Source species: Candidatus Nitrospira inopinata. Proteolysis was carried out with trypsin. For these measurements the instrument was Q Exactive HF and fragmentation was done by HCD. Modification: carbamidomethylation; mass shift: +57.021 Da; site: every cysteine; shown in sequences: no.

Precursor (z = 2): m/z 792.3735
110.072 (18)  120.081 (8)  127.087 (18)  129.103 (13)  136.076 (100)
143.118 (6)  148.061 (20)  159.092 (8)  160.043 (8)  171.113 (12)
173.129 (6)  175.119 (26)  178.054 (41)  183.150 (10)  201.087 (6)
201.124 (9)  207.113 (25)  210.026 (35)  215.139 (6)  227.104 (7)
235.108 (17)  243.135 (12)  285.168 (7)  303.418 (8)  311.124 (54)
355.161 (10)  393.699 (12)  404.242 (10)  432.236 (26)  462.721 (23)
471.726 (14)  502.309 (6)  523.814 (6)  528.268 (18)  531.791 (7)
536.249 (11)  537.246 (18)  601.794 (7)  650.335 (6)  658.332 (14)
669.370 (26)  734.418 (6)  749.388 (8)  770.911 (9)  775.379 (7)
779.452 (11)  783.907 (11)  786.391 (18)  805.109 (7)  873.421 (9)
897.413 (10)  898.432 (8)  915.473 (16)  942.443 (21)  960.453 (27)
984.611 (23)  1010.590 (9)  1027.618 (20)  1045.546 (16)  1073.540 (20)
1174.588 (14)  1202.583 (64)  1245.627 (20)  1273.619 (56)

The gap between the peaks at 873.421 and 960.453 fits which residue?
The residue mass of serine (S) is 87.032, which matches the gap of 87.032.

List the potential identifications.
RQFPEQSSLEAYE
Confidence: secure, 99%
Close rivals: none found

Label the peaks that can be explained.
120.08 -> immonium F | 136.08 -> immonium Y | 148.06 -> y1 | 173.13 -> internal SL-CO | 201.09 -> internal EA | 201.12 -> internal SL | 207.11 -> internal AY-CO | 215.14 -> internal LE-CO | 227.10 -> internal PE | 235.11 -> internal AY | 243.14 -> internal LE | 285.17 -> b2 | 311.12 -> y2 | 355.16 -> internal PEQ | 393.70 -> b6^2 | 404.24 -> a3 | 432.24 -> b3 | 471.73 -> b8-H2O^2 | 528.27 -> b9-H2O^2 | 601.79 -> b10^2 | 658.33 -> b5 | 786.39 -> b6 | 873.42 -> b7 | 942.44 -> b8-H2O | 960.45 -> b8 | 1045.55 -> a9 | 1073.54 -> b9 | 1174.59 -> a10 | 1202.58 -> b10 | 1245.63 -> a11 | 1273.62 -> b11

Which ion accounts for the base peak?
m/z 136.076 is labelled immonium Y, which refers to the immonium ion of tyrosine.

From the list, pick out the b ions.
b2, b3, b5, b6, b7, b8, b9, b10 and b11.

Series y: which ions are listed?
y1 and y2.

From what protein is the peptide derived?
Uncharacterized protein (NITINOP_0233, A0A0S4KPF0), residues 116 to 128.